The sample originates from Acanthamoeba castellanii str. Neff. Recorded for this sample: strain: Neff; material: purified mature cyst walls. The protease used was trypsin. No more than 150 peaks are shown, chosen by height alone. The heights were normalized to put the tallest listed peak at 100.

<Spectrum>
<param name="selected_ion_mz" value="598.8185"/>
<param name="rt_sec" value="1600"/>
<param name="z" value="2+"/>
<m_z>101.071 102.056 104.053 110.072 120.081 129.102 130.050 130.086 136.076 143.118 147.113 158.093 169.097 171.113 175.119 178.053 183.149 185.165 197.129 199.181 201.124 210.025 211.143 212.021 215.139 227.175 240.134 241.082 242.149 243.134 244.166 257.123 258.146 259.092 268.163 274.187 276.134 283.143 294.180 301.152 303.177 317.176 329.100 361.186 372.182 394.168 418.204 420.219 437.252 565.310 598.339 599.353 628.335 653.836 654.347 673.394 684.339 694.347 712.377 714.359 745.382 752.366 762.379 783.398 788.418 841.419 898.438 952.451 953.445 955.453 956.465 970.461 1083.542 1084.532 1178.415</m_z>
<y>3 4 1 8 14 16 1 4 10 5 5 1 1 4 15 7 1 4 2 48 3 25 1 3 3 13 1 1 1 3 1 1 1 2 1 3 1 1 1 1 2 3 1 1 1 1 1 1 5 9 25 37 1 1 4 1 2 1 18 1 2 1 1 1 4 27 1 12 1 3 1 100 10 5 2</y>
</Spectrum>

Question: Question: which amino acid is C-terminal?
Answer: Arginine, written R.

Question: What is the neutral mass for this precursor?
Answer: 1195.622 Da, which is the difference m/z − 1.00728 multiplied by 2.

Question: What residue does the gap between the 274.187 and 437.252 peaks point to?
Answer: The step is 163.065; tyrosine (Y) has residue mass 163.063 and matches it.

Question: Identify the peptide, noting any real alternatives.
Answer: LIEEFQYVR
Probability correct: 0.99
Runners-up: -

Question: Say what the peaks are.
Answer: immonium Q 101.071, immonium E 102.056, immonium F 120.081, immonium Y 136.076, y1-NH3 158.093, y1 175.119, a2 199.181, internal IE-CO 215.139, b2 227.175, internal EE-H2O 241.082, internal IE 243.134, internal EE 259.092, y2 274.187, internal FQ 276.134, y3-NH3 420.219, y3 437.252, y4 565.310, y5 712.377, y6 841.419, y7-H2O 952.451, y7 970.461, y8 1083.542